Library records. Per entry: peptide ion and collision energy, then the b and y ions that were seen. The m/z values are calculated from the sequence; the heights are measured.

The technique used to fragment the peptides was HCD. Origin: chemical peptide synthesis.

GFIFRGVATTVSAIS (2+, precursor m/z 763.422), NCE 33
peak 106.050 / 2 y1
peak 205.097 / 11 b2
peak 219.134 / 52 y2
peak 290.171 / 3 y3
peak 318.181 / 12 b3
peak 377.203 / 2 y4
peak 465.250 / 2 b4
peak 475.266 / 9 b9²⁺
peak 476.271 / 2 y5
peak 525.790 / 11 b10²⁺
peak 531.301 / 4 y11²⁺
peak 575.324 / 4 b11²⁺
peak 604.835 / 2 y12²⁺
peak 618.840 / 14 b12²⁺
peak 621.351 / 15 b5
peak 654.359 / 3 b13²⁺
peak 678.372 / 5 b6
peak 777.441 / 39 b7
peak 848.478 / 46 b8
peak 905.494 / 6 y10
peak 949.525 / 47 b9
peak 1050.573 / 60 b10
peak 1061.595 / 2 y11
peak 1149.641 / 34 b11
peak 1208.663 / 11 y12
peak 1236.674 / 17 b12
peak 1307.711 / 100 b13

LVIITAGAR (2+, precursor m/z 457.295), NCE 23
peak 213.160 / 52 b2
peak 303.178 / 5 y3
peak 326.244 / 21 b3
peak 351.219 / 13 y7²⁺
peak 374.215 / 9 y4
peak 400.753 / 2 y8²⁺
peak 439.328 / 4 b4
peak 475.262 / 44 y5
peak 540.376 / 2 b5
peak 588.346 / 47 y6
peak 701.430 / 100 y7
peak 800.499 / 5 y8

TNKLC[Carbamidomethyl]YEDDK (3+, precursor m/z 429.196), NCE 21
peak 147.113 / 6 y1
peak 216.098 / 9 b2
peak 262.140 / 34 y2
peak 309.157 / 7 b5²⁺
peak 335.140 / 6 y5²⁺
peak 344.193 / 2 b3
peak 377.167 / 12 y3
peak 415.155 / 7 y6²⁺
peak 455.210 / 2 b7²⁺
peak 457.277 / 5 b4
peak 471.697 / 4 y7²⁺
peak 506.209 / 20 y4
peak 512.724 / 13 b8²⁺
peak 535.745 / 50 y8²⁺
peak 570.237 / 2 b9²⁺
peak 592.766 / 100 y9²⁺
peak 617.308 / 6 b5
peak 669.273 / 22 y5
peak 780.371 / 2 b6
peak 829.303 / 7 y6
peak 942.387 / 7 y7

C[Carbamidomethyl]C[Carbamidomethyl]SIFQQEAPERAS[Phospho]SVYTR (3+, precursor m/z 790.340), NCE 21
peak 321.069 / 23 b2
peak 408.101 / 11 b3
peak 510.237 / 3 y8²⁺
peak 521.185 / 13 b4
peak 623.285 / 44 y10²⁺
peak 658.803 / 20 y11²⁺
peak 668.253 / 3 b5
peak 723.325 / 15 y12²⁺
peak 753.827 / 4 b12²⁺
peak 787.354 / 16 y13²⁺
peak 792.329 / 4 y6
peak 796.312 / 3 b6
peak 851.383 / 15 y14²⁺
peak 924.917 / 100 y15²⁺
peak 981.459 / 25 y16²⁺
peak 1024.975 / 69 y17²⁺
peak 1053.413 / 6 b8
peak 1124.450 / 13 b9

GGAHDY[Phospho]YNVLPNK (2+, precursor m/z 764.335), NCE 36
peak 147.113 / 14 y1
peak 261.156 / 41 y2
peak 323.146 / 12 b4
peak 358.208 / 100 y3
peak 438.173 / 19 b5
peak 471.293 / 13 y4
peak 479.658 / 6 b8²⁺
peak 529.192 / 3 b9²⁺
peak 681.203 / 22 b6
peak 844.266 / 25 b7
peak 958.309 / 55 b8
peak 1057.377 / 48 b9
peak 1090.497 / 1 y8
peak 1170.462 / 16 b10
peak 1205.524 / 2 y9

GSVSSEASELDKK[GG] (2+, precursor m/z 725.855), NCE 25
peak 145.061 / 1 b2
peak 244.129 / 10 b3
peak 261.156 / 26 y1
peak 331.161 / 25 b4
peak 389.251 / 25 y2
peak 418.193 / 4 b5
peak 504.278 / 33 y3
peak 517.262 / 2 y8²⁺
peak 547.236 / 9 b6
peak 560.778 / 5 y9²⁺
peak 595.780 / 3 b12²⁺
peak 604.294 / 42 y10²⁺
peak 617.362 / 33 y4
peak 618.273 / 13 b7
peak 653.828 / 24 y11²⁺
peak 697.344 / 30 y12²⁺
peak 705.305 / 7 b8
peak 746.404 / 32 y5
peak 833.436 / 100 y6
peak 904.473 / 95 y7
peak 947.432 / 9 b10
peak 1033.516 / 44 y8
peak 1062.459 / 11 b11
peak 1120.548 / 59 y9
peak 1190.554 / 11 b12
peak 1207.580 / 66 y10
peak 1306.649 / 2 y11

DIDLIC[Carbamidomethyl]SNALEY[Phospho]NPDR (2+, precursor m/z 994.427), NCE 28
peak 175.119 / 17 y1
peak 229.118 / 27 b2
peak 344.145 / 100 b3
peak 387.199 / 26 y3
peak 457.229 / 79 b4
peak 501.242 / 22 y4
peak 570.313 / 7 b5
peak 730.344 / 4 b6
peak 744.271 / 24 y5
peak 873.314 / 34 y6
peak 986.398 / 38 y7
peak 1002.456 / 16 b9
peak 1057.435 / 25 y8
peak 1171.478 / 20 y9
peak 1258.510 / 44 y10
peak 1418.541 / 81 y11
peak 1531.625 / 23 y12

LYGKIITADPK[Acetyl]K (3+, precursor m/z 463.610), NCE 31
peak 147.113 / 5 y1
peak 207.639 / 3 y3²⁺
peak 277.155 / 6 b2
peak 317.218 / 10 y2
peak 414.271 / 100 y3
peak 462.271 / 23 b4
peak 528.327 / 4 y9²⁺
peak 529.298 / 15 y4
peak 556.837 / 9 y10²⁺
peak 575.355 / 14 b5
peak 600.335 / 16 y5
peak 638.369 / 10 y11²⁺
peak 688.439 / 3 b6
peak 701.383 / 43 y6
peak 814.467 / 41 y7
peak 927.551 / 23 y8

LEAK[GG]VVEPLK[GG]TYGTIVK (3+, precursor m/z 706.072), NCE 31
peak 147.113 / 21 y1
peak 243.134 / 51 b2
peak 246.181 / 14 y2
peak 314.171 / 18 b3
peak 359.265 / 7 y3
peak 460.313 / 5 y4
peak 512.295 / 19 y8²⁺
peak 517.334 / 19 y5
peak 556.309 / 15 b4
peak 568.837 / 5 y9²⁺
peak 617.364 / 100 y10²⁺
peak 655.377 / 18 b5
peak 680.398 / 31 y6
peak 681.885 / 7 y11²⁺
peak 754.446 / 16 b6
peak 781.445 / 85 y7
peak 883.488 / 28 b7
peak 902.022 / 13 y14²⁺
peak 937.541 / 30 y15²⁺
peak 1002.062 / 10 y16²⁺
peak 1023.583 / 41 y8
peak 1093.625 / 7 b9
peak 1136.667 / 7 y9
peak 1233.720 / 43 y10
peak 1362.763 / 16 y11
peak 1461.831 / 13 y12
peak 1560.900 / 7 y13